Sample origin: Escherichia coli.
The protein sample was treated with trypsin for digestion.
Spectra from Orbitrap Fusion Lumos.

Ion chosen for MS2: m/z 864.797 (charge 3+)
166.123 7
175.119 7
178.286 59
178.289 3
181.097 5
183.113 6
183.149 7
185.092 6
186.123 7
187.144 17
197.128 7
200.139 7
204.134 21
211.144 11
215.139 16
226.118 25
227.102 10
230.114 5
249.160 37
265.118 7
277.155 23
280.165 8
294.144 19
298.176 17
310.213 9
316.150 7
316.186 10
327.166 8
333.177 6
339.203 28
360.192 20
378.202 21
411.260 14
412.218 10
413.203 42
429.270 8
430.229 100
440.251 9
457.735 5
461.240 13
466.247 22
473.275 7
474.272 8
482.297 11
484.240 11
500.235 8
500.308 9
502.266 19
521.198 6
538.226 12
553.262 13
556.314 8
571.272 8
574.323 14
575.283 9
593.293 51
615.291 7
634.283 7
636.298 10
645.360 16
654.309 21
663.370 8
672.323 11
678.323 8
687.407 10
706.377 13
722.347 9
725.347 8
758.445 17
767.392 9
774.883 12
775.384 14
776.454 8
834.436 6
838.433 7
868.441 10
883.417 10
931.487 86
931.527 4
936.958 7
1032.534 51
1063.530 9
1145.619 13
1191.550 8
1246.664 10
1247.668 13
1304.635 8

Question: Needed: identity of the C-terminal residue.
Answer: Lysine (K)

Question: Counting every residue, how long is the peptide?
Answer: The peptide is 24 residues long.

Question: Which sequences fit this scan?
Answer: IYTLTLAPSLDSATITPQIYPEGK (prob. 98%)

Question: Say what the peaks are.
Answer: internal-PS 185.09, y2-H2O+ 186.12, internal-TL-CO 187.14, internal-TL-H2O 197.13, y2+ 204.13, internal-TL 215.14, internal-PQ 226.12, internal-PE 227.10, a2+ 249.16, internal-YT 265.12, b2+ 277.16, internal-PSL-H2O 280.17, internal-PSL 298.18, y3-NH3+ 316.15, internal-TLT 316.19, internal-TPQ 327.17, y3+ 333.18, internal-PQI 339.20, b3-H2O+ 360.19, b3+ 378.20, y4-H2O+ 412.22, y4-NH3+ 413.20, internal-TLTL 429.27, y4+ 430.23, internal-ITPQ 440.25, y8-NH3++ 457.74, y8++ 466.25, b4-H2O+ 473.28, internal-PSLDS 500.24, internal-PQIY 502.27, internal-PSLDSA 571.27, b5-H2O+ 574.32, y5-H2O+ 575.28, y5+ 593.29, b6-H2O+ 687.41, y6+ 706.38, b7-H2O+ 758.45, b7+ 776.45, y7+ 834.44, y8+ 931.49, y9+ 1032.53, y10+ 1145.62, y11+ 1246.66, y11+ isotope 1247.67

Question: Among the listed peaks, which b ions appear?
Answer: b2, b3 and b7.